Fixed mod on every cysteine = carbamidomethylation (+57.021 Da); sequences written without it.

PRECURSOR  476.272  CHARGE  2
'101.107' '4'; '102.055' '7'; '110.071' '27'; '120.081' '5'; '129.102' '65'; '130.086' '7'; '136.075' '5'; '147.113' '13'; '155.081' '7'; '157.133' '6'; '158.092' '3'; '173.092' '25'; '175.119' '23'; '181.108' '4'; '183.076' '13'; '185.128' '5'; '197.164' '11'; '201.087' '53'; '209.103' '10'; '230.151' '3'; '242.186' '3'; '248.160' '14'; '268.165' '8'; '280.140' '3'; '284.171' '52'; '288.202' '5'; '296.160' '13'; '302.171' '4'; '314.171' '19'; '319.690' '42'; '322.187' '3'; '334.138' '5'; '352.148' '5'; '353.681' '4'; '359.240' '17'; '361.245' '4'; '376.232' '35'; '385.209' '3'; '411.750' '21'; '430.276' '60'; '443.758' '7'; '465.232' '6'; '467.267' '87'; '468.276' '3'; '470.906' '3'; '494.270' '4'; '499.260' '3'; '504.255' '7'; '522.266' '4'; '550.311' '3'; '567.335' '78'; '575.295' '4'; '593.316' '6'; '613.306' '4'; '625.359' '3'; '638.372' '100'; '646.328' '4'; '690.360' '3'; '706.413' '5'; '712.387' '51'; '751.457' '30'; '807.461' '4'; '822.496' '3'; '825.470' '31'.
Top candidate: EAIAHAAIR
Reliability: 0.99
Modifications: none | Calculated mass: 950.5298 Da | Bond coverage: 8 of 8 | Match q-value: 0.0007 | Precursor neutral mass: 950.529 Da | Cleavage: one end was not made by the enzyme
Ion assignments: 175.119 y1 +R; 288.202 y2 +I; 359.240 y3 +A; 430.276 y4 +A; 567.335 y5 +H; 284.171 y5²⁺; 638.372 y6 +A; 319.690 y6²⁺; 751.457 y7 +I; 376.232 y7²⁺; 822.496 y8 +A; 411.750 y8²⁺; 201.087 b2 +EA; 314.171 b3 +I; 385.209 b4 +A; 522.266 b5 +H; 158.092 y1-NH3; 550.311 y5-NH3; 183.076 b2-H2O; 296.160 b3-H2O; 504.255 b5-H2O; 575.295 b6-H2O; 646.328 b7-H2O; 102.055 a1; 173.092 a2; 494.270 a5; 467.267 prec-H2O²⁺; 157.133 internal AI-CO; 181.108 internal AH-CO; 185.128 internal AI; 209.103 internal AH; 280.140 internal AHA; 322.187 internal IAH; 110.071 Imm-H

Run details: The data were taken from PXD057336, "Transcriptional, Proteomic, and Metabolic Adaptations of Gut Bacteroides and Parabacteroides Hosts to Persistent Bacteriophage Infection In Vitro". Proteolytic enzyme: trypsin. Instrument used: Orbitrap Exploris 480. Fragmentation used: HCD.